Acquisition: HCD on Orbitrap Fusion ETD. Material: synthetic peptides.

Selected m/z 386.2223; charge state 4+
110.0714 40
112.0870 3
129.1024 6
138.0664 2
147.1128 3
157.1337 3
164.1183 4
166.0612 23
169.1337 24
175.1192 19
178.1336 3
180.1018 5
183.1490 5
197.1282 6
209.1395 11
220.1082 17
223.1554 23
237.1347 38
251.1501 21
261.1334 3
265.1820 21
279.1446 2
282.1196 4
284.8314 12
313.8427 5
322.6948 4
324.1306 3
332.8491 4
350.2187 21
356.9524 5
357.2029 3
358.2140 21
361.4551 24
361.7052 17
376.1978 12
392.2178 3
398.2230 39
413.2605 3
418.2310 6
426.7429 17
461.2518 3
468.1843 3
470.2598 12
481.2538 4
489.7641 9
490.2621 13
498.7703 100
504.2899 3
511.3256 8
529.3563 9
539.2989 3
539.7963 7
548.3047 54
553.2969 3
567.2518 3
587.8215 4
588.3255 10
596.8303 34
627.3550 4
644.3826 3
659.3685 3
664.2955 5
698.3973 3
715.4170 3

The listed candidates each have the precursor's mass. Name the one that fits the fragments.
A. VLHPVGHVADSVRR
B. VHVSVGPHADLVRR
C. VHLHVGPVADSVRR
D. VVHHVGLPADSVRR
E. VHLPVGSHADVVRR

E, VHLPVGSHADVVRR.

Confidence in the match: almost certain
What each peak is: 175.12 y_1, 529.36 y_4, 265.18 y_4^2, 644.38 y_5, 322.69 y_5^2, 715.42 y_6, 358.21 y_6^2, 426.74 y_7^2, 284.83 y_7^3, 470.26 y_8^2, 313.84 y_8^3, 498.77 y_9^2, 332.85 y_9^3, 548.30 y_10^2, 596.83 y_11^2, 398.22 y_11^3, 361.46 y_13^4, 237.13 b_2, 350.22 b_3, 413.26 y_3-17, 627.36 y_5-17, 698.40 y_6-17, 418.23 y_7-17^2, 461.25 y_8-18^2, 489.76 y_9-18^2, 490.26 y_9-17^2, 539.30 y_10-18^2, 539.80 y_10-17^2, 587.82 y_11-18^2, 209.14 a_2, 169.13 int(PV-28), 197.13 int(PV), 223.16 int(HL-28), 251.15 int(HL), 282.12 int(GSH), 324.13 int(HAD), 110.07 H immonium, 112.09 R-17 immonium, 361.71 y_13^4 iso1